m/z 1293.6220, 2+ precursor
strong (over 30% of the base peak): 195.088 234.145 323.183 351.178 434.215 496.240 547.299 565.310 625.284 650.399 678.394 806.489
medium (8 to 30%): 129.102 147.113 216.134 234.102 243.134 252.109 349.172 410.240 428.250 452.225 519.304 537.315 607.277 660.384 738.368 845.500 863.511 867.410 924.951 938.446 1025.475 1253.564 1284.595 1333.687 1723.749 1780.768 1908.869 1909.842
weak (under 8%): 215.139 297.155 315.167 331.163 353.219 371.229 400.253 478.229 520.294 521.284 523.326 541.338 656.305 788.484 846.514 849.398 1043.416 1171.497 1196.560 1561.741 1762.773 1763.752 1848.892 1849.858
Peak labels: 129.102 [y1-18] | 147.113 [y1] | 195.088 [b2] | 215.139 [TL internal] | 216.134 [y2-18] | 234.102 [b3-18] | 234.145 [y2] | 243.134 [EI internal] | 252.109 [b3] | 315.167 [GGVT internal] | 323.183 [a4] | 331.163 [y3-18] | 349.172 [y3] | 351.178 [b4] | 371.229 [GVTL internal] | 434.215 [b5-18] | 452.225 [b5] | 478.229 [y4-18] | 496.240 [y4] | 537.315 [a6] | 547.299 [b6-18] | 565.310 [b6] | 607.277 [y5-18] | 625.284 [y5] | 650.399 [a7] | 660.384 [b7-18] | 678.394 [b7] | 738.368 [y6] | 788.484 [b8-18] | 806.489 [b8] | 845.500 [b9-18] | 849.398 [y7-18] | 863.511 [b9] | 867.410 [y7] | 924.951 [b20^2+] | 938.446 [y8] | 1025.475 [y9] | 1253.564 [y12] | 1333.687 [b14] | 1723.749 [y17] | 1763.752 [y18-17] | 1780.768 [y18] | 1848.892 [b20] | 1908.869 [y19]
Ranking:
  HGGVTLIKGPSGNDGGNSAEIEFDSK, near certain
Modified residues: none | Formula: C109H172N32O41 | Explained intensity: 88% | Bond coverage: 18 of 25 | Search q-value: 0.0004 | From protein: GPI anchored protein, putative (AFUB_066710, B0Y6F1) | Observed mass: 2585.229 Da

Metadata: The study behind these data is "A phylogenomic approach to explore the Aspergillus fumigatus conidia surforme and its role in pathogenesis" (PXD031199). Recorded for this sample: material: conidial surface peptides (trypsin shaving); medium: potato dextrose agar. The enzyme used for digestion was trypsin. MS used: Q Exactive HF.